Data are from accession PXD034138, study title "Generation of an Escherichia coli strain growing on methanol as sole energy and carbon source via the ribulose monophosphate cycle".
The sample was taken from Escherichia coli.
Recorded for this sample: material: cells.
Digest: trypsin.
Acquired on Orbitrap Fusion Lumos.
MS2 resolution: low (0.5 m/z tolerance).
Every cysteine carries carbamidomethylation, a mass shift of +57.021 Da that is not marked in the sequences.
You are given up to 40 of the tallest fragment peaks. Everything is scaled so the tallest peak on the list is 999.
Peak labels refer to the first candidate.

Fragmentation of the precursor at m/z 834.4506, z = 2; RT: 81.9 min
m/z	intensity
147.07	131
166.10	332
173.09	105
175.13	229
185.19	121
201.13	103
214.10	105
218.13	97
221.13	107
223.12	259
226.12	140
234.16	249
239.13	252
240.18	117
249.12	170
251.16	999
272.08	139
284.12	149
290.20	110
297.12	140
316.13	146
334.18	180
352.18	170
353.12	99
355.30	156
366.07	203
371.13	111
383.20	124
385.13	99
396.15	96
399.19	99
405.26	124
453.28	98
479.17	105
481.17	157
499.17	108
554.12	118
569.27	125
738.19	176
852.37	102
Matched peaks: y1 +K at 147.07, y5 at 569.27, y7^2 +PM at 399.19, b2 +IH at 251.16, b3 +T at 352.18, b4 +F at 499.17, b3-H2O at 334.18, b4-H2O at 481.17, a2 at 223.12
Match: IHTFIATSPMHIATK, 90%
Formula: C76H122N20O20S
Mass error: +0.1 ppm
Explained intensity: 33%
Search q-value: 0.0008
Taxon: Escherichia coli
Residues the ladder does not order: I1-H2, I5-S8, P9-M10, H11-T14